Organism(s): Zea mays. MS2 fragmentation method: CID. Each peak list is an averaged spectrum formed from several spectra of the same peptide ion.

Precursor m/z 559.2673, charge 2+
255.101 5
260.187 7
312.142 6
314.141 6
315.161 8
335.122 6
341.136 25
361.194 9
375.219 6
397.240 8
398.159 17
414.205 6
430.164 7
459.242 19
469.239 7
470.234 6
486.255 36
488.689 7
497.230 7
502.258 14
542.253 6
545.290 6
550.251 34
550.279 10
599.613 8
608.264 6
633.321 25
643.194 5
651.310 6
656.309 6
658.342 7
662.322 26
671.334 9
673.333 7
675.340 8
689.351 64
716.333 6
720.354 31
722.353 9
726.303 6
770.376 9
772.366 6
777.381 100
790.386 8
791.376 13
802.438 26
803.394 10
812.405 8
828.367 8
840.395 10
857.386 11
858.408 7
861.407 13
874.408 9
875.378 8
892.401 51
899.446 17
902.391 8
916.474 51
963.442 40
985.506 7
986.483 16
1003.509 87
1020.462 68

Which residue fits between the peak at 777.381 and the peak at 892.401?
The residue matching the gap of 115.020 is aspartate (D), residue mass 115.027.

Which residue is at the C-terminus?
Arginine (R)

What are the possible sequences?
PGADGSFPVDR (confidence 0.99)

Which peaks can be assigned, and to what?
{"777.381": "y(7)", "1020.462": "y(10)", "892.401": "y(8)", "963.442": "y(9)", "486.255": "y(4)", "550.251": "p-H2O^2+", "720.354": "y(6)", "341.136": "b(4)", "633.321": "y(5)", "398.159": "b(5)", "874.408": "y(8)-H2O", "875.378": "y(8)-NH3", "828.367": "b(9)", "469.239": "y(4)-NH3"}

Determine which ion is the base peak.
The peak at m/z 777.381 belongs to y(7), i.e. the last 7 residues (GSFPVDR), charge 1+.